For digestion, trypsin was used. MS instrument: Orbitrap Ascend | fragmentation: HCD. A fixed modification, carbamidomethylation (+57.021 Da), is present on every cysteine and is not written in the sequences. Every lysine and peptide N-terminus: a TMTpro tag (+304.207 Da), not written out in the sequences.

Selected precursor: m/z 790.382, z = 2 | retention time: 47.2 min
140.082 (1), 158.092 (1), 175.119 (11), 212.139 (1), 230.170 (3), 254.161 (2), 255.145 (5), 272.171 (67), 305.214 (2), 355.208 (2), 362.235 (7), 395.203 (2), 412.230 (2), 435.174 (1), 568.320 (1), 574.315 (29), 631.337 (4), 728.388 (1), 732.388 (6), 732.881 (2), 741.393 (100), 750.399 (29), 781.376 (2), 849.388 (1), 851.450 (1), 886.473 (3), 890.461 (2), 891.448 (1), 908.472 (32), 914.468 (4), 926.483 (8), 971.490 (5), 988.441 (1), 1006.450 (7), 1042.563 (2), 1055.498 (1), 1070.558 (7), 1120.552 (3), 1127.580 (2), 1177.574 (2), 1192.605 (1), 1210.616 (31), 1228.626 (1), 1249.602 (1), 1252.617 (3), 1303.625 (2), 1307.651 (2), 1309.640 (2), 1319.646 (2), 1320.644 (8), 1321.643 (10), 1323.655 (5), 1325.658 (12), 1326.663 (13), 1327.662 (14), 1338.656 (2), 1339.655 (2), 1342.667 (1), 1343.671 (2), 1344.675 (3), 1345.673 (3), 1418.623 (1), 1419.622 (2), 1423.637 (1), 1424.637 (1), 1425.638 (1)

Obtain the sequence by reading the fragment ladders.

The precursor sits at m/z 790.382 with charge 2+, so the neutral mass is 1578.749 Da.

y ions read from the C-terminal end; the starting point is water plus a proton (19.018):
y1 175.119: +156.101 = R
y2 272.171: +97.052 = P
y? 1006.450: +734.279 = unidentified residues
Gap from the last y ion to MH+: 573.31 = unidentified residues

b-ion ladder, read starting at the N-terminus, from a single proton (1.007):
b1 362.235: +361.228 = G with the terminal +304.21
b3 574.315: +212.080 = perhaps D + P (order unknown)
b4 631.337: +57.022 = G
b5 728.388: +97.051 = P
b6 914.468: +186.080 = W
b7 971.490: +57.022 = G
b8 1070.558: +99.068 = V
b9 1127.580: +57.022 = G
Whole peptide (MH+, less water) minus the last b ion: 434.17 = unidentified residues

Given the precursor mass, the b ion at 1127.580 and the y ion at 272.171 break bonds that are 181.01 apart: T(+79.97)

Sequence with mass gaps: G<212.080>GPWGVGT(ph)PR.

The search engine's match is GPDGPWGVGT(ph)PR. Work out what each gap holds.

212.080: PD, 212.080 by calculation
Peptide mass: 1578.752 Da (calculated).

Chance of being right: 99%
Ions assigned: y1-NH3 = 158.092; y1 = 175.119; y2-H2O = 254.161; y2-NH3 = 255.145; y2 = 272.171; cleaved tag = 305.214; y3-H3PO4 = 355.208; b1 = 362.235; y4-H3PO4 = 412.230; y3-H2O = 435.174; y6-H3PO4 = 568.320; b3 = 574.315; b4 = 631.337; b5 = 728.388; prec-H3PO4 2+ = 741.393; prec-H2O 2+ = 781.376; y8-H3PO4 = 851.450; a6 = 886.473; y9-H3PO4 = 908.472; b6 = 914.468; b7 = 971.490; y9-H2O = 988.441; y9 = 1006.450; a8 = 1042.563; b8 = 1070.558; y11-H3PO4 = 1120.552; b9 = 1127.580; b10-H3PO4 = 1210.616